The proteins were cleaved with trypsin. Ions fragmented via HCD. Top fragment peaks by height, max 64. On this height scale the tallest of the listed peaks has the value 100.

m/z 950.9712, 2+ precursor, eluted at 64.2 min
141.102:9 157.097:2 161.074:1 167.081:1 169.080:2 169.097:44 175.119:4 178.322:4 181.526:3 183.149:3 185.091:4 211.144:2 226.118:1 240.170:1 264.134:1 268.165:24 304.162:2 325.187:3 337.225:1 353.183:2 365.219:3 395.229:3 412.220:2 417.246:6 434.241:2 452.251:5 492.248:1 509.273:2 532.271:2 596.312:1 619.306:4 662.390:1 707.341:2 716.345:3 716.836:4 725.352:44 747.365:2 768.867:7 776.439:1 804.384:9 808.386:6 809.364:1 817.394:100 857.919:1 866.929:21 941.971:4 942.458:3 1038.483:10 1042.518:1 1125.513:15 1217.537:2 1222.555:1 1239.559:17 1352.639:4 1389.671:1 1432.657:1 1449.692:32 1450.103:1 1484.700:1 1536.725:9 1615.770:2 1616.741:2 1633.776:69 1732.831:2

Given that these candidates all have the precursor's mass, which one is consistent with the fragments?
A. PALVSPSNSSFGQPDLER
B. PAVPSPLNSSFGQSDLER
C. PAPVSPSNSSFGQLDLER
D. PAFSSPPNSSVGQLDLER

The answer is B. For the b and y ions, the match counts are 8 for A, 26 for B, 15 for C and 8 for D.

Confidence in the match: 0.99
Interpreted peaks: {"175.119": "y1", "304.162": "y2", "417.246": "y3", "532.271": "y4", "619.306": "y5", "747.365": "y6", "804.384": "y7", "1038.483": "y9", "1125.513": "y10", "1239.559": "y11", "1352.639": "y12", "1449.692": "y13", "725.352": "y13^2", "1536.725": "y14", "768.867": "y14^2", "1633.776": "y15", "817.394": "y15^2", "1732.831": "y16", "866.929": "y16^2", "169.097": "b2", "268.165": "b3", "365.219": "b4", "452.251": "b5", "662.390": "b7", "776.439": "b8", "1484.700": "b15", "1432.657": "y13-NH3", "716.345": "y13-H2O^2", "716.836": "y13-NH3^2", "1615.770": "y15-H2O", "1616.741": "y15-NH3", "808.386": "y15-H2O^2", "857.919": "y16-H2O^2", "434.241": "b5-H2O", "141.102": "a2", "240.170": "a3", "337.225": "a4", "941.971": "precursor-H2O^2", "942.458": "precursor-NH3^2", "157.097": "internal PS-CO", "167.081": "internal PS-H2O", "183.149": "internal PL-CO", "185.091": "internal PS", "211.144": "internal PL", "325.187": "internal PLN", "395.229": "internal PSPL", "412.220": "internal SPLN", "509.273": "internal PSPLN"}